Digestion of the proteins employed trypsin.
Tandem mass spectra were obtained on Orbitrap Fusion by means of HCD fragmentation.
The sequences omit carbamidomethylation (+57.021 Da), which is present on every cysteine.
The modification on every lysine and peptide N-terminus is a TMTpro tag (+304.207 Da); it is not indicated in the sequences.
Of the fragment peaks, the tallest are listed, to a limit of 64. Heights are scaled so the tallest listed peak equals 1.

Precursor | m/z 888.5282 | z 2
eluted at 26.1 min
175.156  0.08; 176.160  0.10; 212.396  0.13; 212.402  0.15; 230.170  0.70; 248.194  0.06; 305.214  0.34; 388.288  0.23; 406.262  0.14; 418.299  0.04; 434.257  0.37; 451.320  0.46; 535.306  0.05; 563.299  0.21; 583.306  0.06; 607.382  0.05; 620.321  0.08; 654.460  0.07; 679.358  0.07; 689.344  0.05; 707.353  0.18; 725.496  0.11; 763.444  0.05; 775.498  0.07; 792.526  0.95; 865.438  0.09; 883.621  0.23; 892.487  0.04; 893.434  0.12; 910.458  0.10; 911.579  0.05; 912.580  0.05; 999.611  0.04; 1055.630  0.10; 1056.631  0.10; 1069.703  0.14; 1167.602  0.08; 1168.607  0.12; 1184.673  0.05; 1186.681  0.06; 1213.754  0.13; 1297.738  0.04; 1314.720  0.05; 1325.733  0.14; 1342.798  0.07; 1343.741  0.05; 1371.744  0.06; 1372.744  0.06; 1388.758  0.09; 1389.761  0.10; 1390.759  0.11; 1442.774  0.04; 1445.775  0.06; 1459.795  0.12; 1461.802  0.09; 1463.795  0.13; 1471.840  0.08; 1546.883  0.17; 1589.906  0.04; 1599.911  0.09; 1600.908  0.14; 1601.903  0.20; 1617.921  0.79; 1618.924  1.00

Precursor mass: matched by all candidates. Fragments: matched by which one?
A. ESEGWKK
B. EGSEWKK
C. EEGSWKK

C; EEGSWKK. In terms of matched b and y ions, the counts are 8 for A, 8 for B and 12 for C.

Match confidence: 0.99
Assigned peaks:
451.32,y1
883.62,y2
1069.70,y3
1213.75,y5
607.38,y5++
1342.80,y6
434.26,b1
563.30,b2
620.32,b3
707.35,b4
893.43,b5
1325.73,b6
689.34,b4-H2O
406.26,a1
535.31,a2
679.36,a4
865.44,a5
1297.74,a6
763.44,internal-GSWK
305.21,cleaved tag